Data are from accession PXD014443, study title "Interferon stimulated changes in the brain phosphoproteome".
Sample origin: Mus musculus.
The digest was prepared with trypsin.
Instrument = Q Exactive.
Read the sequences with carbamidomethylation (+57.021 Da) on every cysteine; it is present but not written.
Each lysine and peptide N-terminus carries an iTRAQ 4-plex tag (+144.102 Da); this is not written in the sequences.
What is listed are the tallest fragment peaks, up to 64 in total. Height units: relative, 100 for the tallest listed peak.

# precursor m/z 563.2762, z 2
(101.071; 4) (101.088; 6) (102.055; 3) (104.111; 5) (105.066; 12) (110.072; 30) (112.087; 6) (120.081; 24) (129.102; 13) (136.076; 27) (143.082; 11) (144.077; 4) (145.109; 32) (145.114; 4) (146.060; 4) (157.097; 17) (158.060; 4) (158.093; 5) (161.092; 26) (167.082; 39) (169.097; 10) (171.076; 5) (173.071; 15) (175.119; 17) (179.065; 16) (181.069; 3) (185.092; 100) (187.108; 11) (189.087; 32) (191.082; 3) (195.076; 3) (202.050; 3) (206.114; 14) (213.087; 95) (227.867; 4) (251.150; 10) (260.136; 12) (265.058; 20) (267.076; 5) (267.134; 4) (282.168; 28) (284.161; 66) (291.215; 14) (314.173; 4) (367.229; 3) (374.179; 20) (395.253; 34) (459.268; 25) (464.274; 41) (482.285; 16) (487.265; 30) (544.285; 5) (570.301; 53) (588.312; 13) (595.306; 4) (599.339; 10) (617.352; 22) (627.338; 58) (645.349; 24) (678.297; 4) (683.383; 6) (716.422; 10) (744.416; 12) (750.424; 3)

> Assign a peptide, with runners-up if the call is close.
HLSYVVS[Phospho]P
Certainty: very high

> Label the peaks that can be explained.
110.072 Imm-H | 136.076 Imm-Y | 145.109 intact tag | 185.092 y2-H3PO4 | 265.058 y2-H2O | 282.168 b1 | 284.161 y3-H3PO4 | 314.173 b4-H2O++ | 395.253 b2 | 464.274 b3-H2O | 482.285 b3 | 617.352 a4 | 627.338 b4-H2O | 645.349 b4 | 716.422 a5 | 744.416 b5

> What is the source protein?
ERBB receptor feedback inhibitor 1 (Errfi1, Q99JZ7), residues 454 to 461.

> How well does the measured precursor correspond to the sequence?
Theory gives m/z 563.2767; the error is then -0.9 ppm.